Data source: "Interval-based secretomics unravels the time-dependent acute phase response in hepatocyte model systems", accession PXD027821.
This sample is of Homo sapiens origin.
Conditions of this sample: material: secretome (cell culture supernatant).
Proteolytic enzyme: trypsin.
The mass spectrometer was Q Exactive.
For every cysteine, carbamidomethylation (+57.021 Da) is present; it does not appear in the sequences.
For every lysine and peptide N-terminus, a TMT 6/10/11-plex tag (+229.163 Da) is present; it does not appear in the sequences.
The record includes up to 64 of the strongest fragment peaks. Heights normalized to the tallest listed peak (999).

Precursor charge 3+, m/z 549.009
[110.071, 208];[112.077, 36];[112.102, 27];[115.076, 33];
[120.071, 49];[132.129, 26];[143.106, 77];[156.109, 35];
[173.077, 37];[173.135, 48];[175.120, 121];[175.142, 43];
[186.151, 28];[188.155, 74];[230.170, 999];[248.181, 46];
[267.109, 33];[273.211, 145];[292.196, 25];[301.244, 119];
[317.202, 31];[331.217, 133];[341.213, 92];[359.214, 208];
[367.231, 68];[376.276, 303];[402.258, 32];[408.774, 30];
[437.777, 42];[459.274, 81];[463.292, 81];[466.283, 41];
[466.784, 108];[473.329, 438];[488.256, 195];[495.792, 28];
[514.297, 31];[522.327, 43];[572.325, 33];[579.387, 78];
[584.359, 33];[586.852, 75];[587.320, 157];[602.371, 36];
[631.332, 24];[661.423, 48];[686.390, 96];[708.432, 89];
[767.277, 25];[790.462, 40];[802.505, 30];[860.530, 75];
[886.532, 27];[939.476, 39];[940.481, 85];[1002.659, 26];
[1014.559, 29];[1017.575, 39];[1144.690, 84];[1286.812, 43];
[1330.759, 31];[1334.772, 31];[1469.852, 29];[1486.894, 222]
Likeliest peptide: EEVVKEPK
Match probability: 99%
Other candidates: nothing close
Elemental formula: C66[13C]12H132N13[15N]3O21
Calculated monoisotopic mass: 1644.0067 Da
Protein match: Cell cycle and apoptosis regulator protein 2 (CCAR2, Q8N163)
Protein positions: 592-599
Species: Homo sapiens
Precursor neutral mass: 1644.005 Da
Labelled peaks:
[110.071, 208] "?";[112.077, 36] "?";[112.102, 27] "?";[115.076, 33] "?";
[120.071, 49] "?";[132.129, 26] "?";[143.106, 77] "?";[156.109, 35] "?";
[173.077, 37] "?";[173.135, 48] "?";[175.120, 121] "?";[175.142, 43] "?";
[186.151, 28] "?";[188.155, 74] "?";[230.170, 999] "intact tag";[248.181, 46] "?";
[267.109, 33] "?";[273.211, 145] "?";[292.196, 25] "?";[301.244, 119] "?";
[317.202, 31] "?";[331.217, 133] "a1";[341.213, 92] "?";[359.214, 208] "b1";
[367.231, 68] "?";[376.276, 303] "y1";[402.258, 32] "?";[408.774, 30] "?";
[437.777, 42] "?";[459.274, 81] "?";[463.292, 81] "?";[466.283, 41] "?";
[466.784, 108] "?";[473.329, 438] "y2";[488.256, 195] "b2";[495.792, 28] "?";
[514.297, 31] "?";[522.327, 43] "b5++";[572.325, 33] "?";[579.387, 78] "y6++";
[584.359, 33] "y3-H2O";[586.852, 75] "b6++";[587.320, 157] "b3";[602.371, 36] "y3";
[631.332, 24] "?";[661.423, 48] "?";[686.390, 96] "b4";[708.432, 89] "?";
[767.277, 25] "?";[790.462, 40] "?";[802.505, 30] "?";[860.530, 75] "?";
[886.532, 27] "?";[939.476, 39] "?";[940.481, 85] "?";[1002.659, 26] "?";
[1014.559, 29] "?";[1017.575, 39] "?";[1144.690, 84] "?";[1286.812, 43] "y7";
[1330.759, 31] "?";[1334.772, 31] "?";[1469.852, 29] "?";[1486.894, 222] "?"